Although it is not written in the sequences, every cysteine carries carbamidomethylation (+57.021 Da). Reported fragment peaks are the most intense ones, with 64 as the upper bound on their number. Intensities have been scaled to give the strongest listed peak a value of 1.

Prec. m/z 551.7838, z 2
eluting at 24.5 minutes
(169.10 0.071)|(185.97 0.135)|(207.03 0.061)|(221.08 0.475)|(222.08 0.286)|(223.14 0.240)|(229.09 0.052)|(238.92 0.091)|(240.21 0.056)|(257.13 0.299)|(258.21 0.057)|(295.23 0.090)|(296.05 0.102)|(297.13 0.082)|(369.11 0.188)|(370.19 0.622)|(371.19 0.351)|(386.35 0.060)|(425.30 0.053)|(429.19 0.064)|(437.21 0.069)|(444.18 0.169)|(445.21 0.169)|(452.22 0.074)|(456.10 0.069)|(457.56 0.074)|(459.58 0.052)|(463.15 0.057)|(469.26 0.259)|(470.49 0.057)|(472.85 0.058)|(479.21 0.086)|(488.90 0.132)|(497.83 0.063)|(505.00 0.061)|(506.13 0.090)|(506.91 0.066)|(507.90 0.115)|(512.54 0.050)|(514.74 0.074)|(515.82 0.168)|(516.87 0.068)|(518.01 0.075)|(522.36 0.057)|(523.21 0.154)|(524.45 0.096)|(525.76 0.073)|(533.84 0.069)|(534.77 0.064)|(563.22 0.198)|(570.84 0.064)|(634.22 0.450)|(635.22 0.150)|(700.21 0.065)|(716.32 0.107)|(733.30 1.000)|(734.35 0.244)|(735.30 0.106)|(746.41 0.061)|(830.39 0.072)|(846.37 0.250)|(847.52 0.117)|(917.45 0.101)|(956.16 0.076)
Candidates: {"NAAIVACQQK": 0.99}
PTMs: only the fixed ones
Theoretical neutral mass: 1101.5601 Da
Explained intensity: 48%
Bonds covered: 6 of 9
From protein: RNA polymerase sigma factor RpoD (rpoD, Q88QU7)
Order taken from the database: N1-A2, Q8-K10
Assigned peaks:
169.10 b2-NH3+
185.97 b2+
229.09 a3+
257.13 b3+ or y2-H2O+
370.19 b4+
452.22 b5-NH3+
469.26 b5+
522.36 b6-H2O+
523.21 b6-NH3+
563.22 y4+
634.22 y5+
635.22 y5+ isotope
700.21 b7+
716.32 y6-NH3+
733.30 y6+
734.35 y6+ isotope
846.37 y7+
847.52 y7+ isotope
917.45 y8+

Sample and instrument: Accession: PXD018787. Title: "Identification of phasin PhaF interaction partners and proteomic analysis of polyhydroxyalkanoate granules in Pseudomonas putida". Biological source: Pseudomonas putida KT2440. Sample conditions: strain: KT2440; material: PHA granules; medium: M63 nitrogen-limited minimal medium with 15 mM sodium octanoate; time: 24 hours; extract: glycerol gradient granule isolation. The peptides result from digestion with trypsin. Mass spectrometer: LTQ Orbitrap Velos. Fragmentation method: CID. MS2 resolution: low (0.5 m/z tolerance).